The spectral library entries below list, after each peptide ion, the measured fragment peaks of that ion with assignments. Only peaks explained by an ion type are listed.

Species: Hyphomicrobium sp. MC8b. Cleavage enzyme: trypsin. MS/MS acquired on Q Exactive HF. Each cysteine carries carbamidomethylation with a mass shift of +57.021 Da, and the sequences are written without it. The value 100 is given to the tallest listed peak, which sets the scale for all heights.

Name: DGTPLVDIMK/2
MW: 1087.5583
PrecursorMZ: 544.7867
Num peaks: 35
84.081 41 imm K-NH3
86.097 58 imm L/I
88.040 4 a1
104.053 22 imm M
129.102 51 y1-H2O
130.086 37 y1-NH3
131.081 3 int. GT-CO
145.061 16 a2
147.113 55 y1
159.077 8 int. GT
173.056 35 b2
183.149 76 int. PL-CO
201.124 9 int. DI-CO
211.144 65 int. PL
213.160 3 int. LV
229.118 11 int. DI
246.108 16 a3
256.093 10 b3-H2O
260.142 4 y2-H2O
274.103 15 b3
278.153 46 y2
310.211 16 int. PLV
328.186 46 int. LVD
391.236 30 y3
408.237 23 y7^2
425.239 100 int. PLVD
441.268 3 int. LVDI
459.226 4 int. VDIM
506.263 34 y4
538.326 19 int. PLVDI
605.334 48 y5
669.367 3 int. PLVDIM
680.321 3 b7-H2O
718.415 41 y6
815.466 40 y7
Certainty: very high, 99%